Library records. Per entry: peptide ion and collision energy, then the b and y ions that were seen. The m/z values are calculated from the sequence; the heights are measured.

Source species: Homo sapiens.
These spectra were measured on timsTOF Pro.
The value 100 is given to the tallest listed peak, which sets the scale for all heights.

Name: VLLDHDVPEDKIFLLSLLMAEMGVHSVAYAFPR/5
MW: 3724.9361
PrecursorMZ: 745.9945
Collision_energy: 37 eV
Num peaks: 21
419.240 28 y3
445.243 71 b8²⁺
490.277 19 y4
602.317 53 y11²⁺
653.341 61 y5
667.837 57 y12²⁺
687.867 48 b12²⁺
693.357 15 b6
724.378 21 y6
732.359 100 y13²⁺
767.877 69 y14²⁺
792.425 27 b7
823.446 5 y7
833.397 49 y15²⁺
889.478 55 b8
910.478 43 y8
918.001 34 b16²⁺
946.482 34 y17²⁺
974.543 67 b17²⁺
1047.537 67 y9
1133.547 29 b10

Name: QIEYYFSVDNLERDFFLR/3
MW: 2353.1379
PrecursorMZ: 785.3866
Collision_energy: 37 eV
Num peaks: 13
534.256 40 b4
582.340 79 y4
605.322 57 y9²⁺
662.836 65 y10²⁺
697.367 9 y5
755.886 65 y12²⁺
829.396 100 b13²⁺
829.420 80 y13²⁺
853.468 74 y6
910.952 61 y14²⁺
992.484 56 y15²⁺
1057.005 48 y16²⁺
1113.547 76 y17²⁺

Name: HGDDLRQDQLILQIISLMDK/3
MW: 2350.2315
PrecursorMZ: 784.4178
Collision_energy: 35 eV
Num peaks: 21
310.115 76 b3
425.142 78 b4
530.807 71 y9²⁺
533.239 59 b9²⁺
587.349 87 y10²⁺
589.781 100 b10²⁺
593.296 43 y5
646.323 47 b11²⁺
702.865 82 b12²⁺
706.380 44 y6
766.894 89 b13²⁺
819.464 26 y7
823.436 55 b14²⁺
879.979 95 b15²⁺
923.495 8 b16²⁺
947.523 46 y8
1045.557 51 b18²⁺
1060.607 6 y9
1079.083 30 y18²⁺
1107.594 77 y19²⁺
1291.639 6 b11

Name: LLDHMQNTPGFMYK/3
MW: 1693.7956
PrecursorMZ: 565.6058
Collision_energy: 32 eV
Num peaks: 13
310.176 15 y2
369.684 100 b6²⁺
426.705 73 b7²⁺
441.217 81 y3
479.261 39 b4
525.755 55 b9²⁺
588.285 37 y4
610.302 37 b5
645.307 81 y5
738.360 27 b6
742.359 61 y6
852.403 58 b7
953.451 46 b8

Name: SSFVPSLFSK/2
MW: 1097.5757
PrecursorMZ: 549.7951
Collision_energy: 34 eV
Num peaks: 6
381.213 65 y3
494.297 20 y4
581.329 41 y5
678.382 100 y6
777.451 31 y7
924.519 6 y8

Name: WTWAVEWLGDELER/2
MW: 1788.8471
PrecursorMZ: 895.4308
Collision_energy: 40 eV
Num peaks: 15
288.134 78 b2
304.162 41 y2
474.214 38 b3
545.251 42 b4
546.288 79 y4
644.319 71 b5
661.315 42 y5
718.337 100 y6
773.362 41 b6
831.421 84 y7
1017.500 49 y8
1072.525 55 b8
1146.543 80 y9
1245.611 39 y10
1316.648 55 y11

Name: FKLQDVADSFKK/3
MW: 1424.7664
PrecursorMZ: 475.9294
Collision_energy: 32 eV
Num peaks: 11
275.208 44 y2
389.255 86 b3
509.308 100 y4
517.313 65 b4
624.335 66 y5
632.340 68 b5
695.372 55 y6
731.409 50 b6
794.441 68 y7
909.468 69 y8
1037.526 77 y9

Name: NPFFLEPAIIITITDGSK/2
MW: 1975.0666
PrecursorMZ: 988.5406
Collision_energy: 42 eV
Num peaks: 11
291.166 26 y3
359.171 100 b3
506.240 30 b4
619.324 14 b5
620.325 35 y6
721.373 4 y7
748.366 36 b6
834.457 27 y8
947.541 16 y9
1029.540 16 b9
1228.715 21 y12